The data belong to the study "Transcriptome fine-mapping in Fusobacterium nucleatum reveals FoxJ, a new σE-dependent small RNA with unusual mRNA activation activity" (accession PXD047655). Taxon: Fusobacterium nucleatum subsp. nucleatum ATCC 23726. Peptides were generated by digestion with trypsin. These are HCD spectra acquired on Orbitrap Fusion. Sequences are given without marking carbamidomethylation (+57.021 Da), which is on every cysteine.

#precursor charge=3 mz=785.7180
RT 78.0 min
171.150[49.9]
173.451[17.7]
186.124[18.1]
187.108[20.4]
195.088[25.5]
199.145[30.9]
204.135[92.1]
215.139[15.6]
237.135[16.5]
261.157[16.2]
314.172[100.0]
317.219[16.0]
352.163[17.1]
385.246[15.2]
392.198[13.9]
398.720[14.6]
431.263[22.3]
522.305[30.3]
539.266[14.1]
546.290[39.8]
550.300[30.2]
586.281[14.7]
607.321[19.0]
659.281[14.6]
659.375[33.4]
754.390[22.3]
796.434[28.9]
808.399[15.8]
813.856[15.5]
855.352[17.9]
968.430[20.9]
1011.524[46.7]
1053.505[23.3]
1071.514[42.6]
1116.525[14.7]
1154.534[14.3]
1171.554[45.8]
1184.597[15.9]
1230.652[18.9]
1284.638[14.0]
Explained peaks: [(171.150, "a2"), (186.124, "y2-H2O"), (187.108, "y2-NH3"), (195.088, "internal-HG"), (199.145, "b2"), (204.135, "y2"), (237.135, "internal-VH"), (314.172, "b3"), (317.219, "y3"), (352.163, "internal-DVH"), (398.720, "y7^2"), (431.263, "y4"), (522.305, "a5"), (546.290, "y5"), (550.300, "b5"), (586.281, "y11^2"), (607.321, "b6"), (659.375, "y6"), (754.390, "b7"), (796.434, "y7"), (1011.524, "y10"), (1053.505, "b10-H2O"), (1071.514, "b10"), (1154.534, "y11-NH3"), (1171.554, "y11"), (1184.597, "b11"), (1284.638, "y12")]
Proposed peptides:
1. VVDVHGFSTELCGGTHIDNIGK	0.99
Chemical formula: C101H159N29O34S | Precursor mass error: -0.1 ppm | Cleavages seen: 14 of 21 | Residues the ladder does not order: V4-H5, S8-E10, G13-T15, G21-K22